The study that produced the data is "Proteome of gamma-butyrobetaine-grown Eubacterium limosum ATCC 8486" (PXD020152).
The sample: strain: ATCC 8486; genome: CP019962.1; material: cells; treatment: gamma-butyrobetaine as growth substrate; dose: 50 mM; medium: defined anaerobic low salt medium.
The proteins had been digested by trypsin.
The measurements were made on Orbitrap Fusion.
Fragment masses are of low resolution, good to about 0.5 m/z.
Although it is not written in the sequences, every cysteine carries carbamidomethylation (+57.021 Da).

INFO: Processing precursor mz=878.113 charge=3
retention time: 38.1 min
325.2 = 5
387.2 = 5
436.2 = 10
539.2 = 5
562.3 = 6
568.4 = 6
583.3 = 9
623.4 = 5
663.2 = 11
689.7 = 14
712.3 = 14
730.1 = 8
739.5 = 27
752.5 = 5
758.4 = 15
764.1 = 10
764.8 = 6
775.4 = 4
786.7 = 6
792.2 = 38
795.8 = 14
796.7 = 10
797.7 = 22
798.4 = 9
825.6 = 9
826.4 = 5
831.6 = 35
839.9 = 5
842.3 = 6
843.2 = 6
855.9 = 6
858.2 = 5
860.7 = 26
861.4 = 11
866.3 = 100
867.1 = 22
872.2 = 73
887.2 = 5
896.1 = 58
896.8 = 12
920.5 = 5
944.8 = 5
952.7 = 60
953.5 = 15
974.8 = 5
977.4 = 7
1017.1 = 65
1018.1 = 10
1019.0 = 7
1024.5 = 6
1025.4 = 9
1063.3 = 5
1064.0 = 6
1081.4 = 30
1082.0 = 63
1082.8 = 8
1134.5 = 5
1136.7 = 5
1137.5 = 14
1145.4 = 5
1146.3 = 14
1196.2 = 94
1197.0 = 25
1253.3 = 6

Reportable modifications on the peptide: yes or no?
No, nothing to report.

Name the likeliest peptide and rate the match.
- QLTQEEIEAIVDETIKETGAESAK: 0.99

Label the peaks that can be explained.
325.2 → b3-H2O
562.3 → y6
583.3 → b5-NH3
623.4 → y12-H2O++
663.2 → y7
689.7 → y13++
712.3 → b6-NH3
739.5 → y14++
764.1 → y21+++
775.4 → y8-NH3
792.2 → y8
795.8 → y15++
797.7 → y22+++
831.6 → y16++
842.3 → b7
872.2 → p-H2O+++
896.1 → y17++
920.5 → y9
952.7 → y18++
1017.1 → y19++
1024.5 → b9-H2O
1025.4 → b9-NH3
1082.0 → y20++
1134.5 → y11
1136.7 → y21-H2O++
1137.5 → b10-H2O
1145.4 → y21++
1196.2 → y22++

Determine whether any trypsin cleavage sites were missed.
Missed cleavage count: 1; located after K16.